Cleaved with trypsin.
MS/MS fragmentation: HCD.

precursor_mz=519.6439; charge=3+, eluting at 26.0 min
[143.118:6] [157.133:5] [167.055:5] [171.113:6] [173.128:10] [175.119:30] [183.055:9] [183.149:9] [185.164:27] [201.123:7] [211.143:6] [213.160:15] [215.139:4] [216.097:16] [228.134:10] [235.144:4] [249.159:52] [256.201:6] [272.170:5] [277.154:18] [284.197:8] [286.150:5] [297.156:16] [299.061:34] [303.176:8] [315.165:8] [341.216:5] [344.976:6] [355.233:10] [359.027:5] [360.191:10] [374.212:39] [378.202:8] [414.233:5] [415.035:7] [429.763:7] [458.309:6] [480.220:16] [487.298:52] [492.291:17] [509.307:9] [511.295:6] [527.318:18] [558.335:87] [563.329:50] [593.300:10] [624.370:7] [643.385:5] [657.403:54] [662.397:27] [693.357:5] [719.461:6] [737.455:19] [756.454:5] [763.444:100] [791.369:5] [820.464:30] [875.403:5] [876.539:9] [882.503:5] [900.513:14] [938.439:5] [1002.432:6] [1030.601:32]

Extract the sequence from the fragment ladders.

Given a precursor m/z of 519.6439 and a charge of 3+, the neutral mass equals 1555.910 Da.

y ions: C-terminus first, starting mass water plus a proton (19.018):
y1 175.119: +156.101 = R
y2 303.176: +128.057 = Q
y3 374.212: +71.036 = A
y4 487.298: +113.086 = L/I
y5 558.335: +71.037 = A
y6 657.403: +99.068 = V
y7 820.464: +163.061 = Y
y9 1030.601: +210.137 = perhaps L/I + P (order unknown)
Gap between the last y ion and the whole peptide (MH+): 526.32 = an open gap

b ladder as read from the N-terminus, with a proton (1.007) as the base:
b 527.318: +526.311 = an open gap
b 624.370: +97.052 = P
b 737.455: +113.085 = L/I
b 900.513: +163.058 = Y

These steps get as far as [526.311]PLYVALAQR, leaving the gaps open. Each L may be isoleucine.

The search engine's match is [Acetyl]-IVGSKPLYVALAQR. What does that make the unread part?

- [Acetyl]-IVGSK: calculated 526.311, observed 526.311
Peptide mass: 1555.909 Da (calculated).

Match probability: 0.95
Fragment matches:
558.335 y5
657.403 y6
249.159 internal LY-CO
487.298 y4
374.212 y3
1030.601 y9
820.464 y7
175.119 y1
737.455 b7
527.318 b5
277.154 internal LY
900.513 b8
355.233 internal VALA
183.149 internal PL-CO
509.307 b5-H2O
303.176 y2
284.197 a3
624.370 b6
211.143 internal PL
171.113 internal VA
143.118 internal VA-CO
882.503 b8-H2O
286.150 y2-NH3